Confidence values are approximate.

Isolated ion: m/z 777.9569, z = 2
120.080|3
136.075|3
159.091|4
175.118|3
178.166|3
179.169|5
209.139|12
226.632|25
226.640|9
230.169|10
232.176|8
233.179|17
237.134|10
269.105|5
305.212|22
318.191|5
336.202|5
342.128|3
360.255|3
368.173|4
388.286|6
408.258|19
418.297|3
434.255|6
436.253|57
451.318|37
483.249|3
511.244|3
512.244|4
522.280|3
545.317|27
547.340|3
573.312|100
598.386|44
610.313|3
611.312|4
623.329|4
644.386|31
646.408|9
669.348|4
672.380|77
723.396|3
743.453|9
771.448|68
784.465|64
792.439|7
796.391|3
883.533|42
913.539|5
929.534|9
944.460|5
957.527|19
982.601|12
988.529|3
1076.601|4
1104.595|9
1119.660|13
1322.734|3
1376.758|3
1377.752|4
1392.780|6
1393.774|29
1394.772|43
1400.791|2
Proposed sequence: (tmtpro)-MHVVWFK(tmtpro) 99%
Modifications: a TMTpro tag on the N-terminus and a TMTpro tag on K7 | Precursor mass error: -2.9 ppm | Share of listed intensity explained: 72% | Cleavages seen: 6 of 6 | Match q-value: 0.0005 | Protein: Titin (Ttn, A2ASS6) | Protein's organism: Mus musculus | Residues the ladder does not order: none
Fragment ions: 120.080 (immonium F), 159.091 (immonium W), 209.139 (int HV-CO), 237.134 (int HV), 305.212 (tag ion), 336.202 (int HVV), 408.258 (a1), 436.253 (b1), 451.318 (y1), 522.280 (int HVVW), 545.317 (a2), 573.312 (b2), 598.386 (y2), 644.386 (a3), 672.380 (b3), 743.453 (a4), 771.448 (b4), 784.465 (y3), 883.533 (y4), 929.534 (a5), 957.527 (b5), 982.601 (y5), 1076.601 (a6), 1104.595 (b6), 1119.660 (y6)

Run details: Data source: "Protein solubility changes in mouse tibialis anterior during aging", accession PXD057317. Organism: Mus musculus. Sample details: material: tibialis anterior muscle; fraction: 54. Enzyme used for proteolysis: trypsin. The measurements used Orbitrap Exploris 480 as the mass spectrometer and HCD for fragmentation.